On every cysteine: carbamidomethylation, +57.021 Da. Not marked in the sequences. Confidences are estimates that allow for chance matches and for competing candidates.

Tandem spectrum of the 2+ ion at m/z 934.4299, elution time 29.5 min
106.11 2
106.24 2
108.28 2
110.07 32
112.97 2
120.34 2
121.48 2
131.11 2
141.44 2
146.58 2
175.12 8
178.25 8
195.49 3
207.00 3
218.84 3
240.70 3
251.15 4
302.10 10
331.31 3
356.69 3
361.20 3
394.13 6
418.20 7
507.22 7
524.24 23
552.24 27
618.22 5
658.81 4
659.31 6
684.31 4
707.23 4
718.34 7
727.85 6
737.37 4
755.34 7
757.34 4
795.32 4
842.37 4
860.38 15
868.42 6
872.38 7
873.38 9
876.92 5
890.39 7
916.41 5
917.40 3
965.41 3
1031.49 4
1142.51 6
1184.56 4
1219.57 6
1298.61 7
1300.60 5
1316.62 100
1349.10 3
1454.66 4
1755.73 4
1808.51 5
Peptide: DGELHPSTYLAHEAGDR
Posterior probability: 0.50
Next best: DGELHPSTYIAHEAGDR, probability 0.50
The I/L forms fit the peaks equally well.
Neutral mass: 1866.845 Da
Labelled peaks, assuming the first:
1316.62,y12+
110.07,imm(H)
552.24,b5+
524.24,a5+
302.10,b3+
175.12,y1+
755.34,y7+
718.34,y13-H2O++
418.20,y4+
1298.61,y12-H2O+
1219.57,y11+
868.42,y8+
659.31,y12++ 13C
876.92,y16++
684.31,y6+
251.15,int LH
658.81,y12++
1031.49,y9+
1184.56,b11+

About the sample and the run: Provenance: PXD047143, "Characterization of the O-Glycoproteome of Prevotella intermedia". The sample originates from Prevotella intermedia ATCC 25611 = DSM 20706. The protease used was trypsin. Which instrument? Orbitrap Fusion Lumos.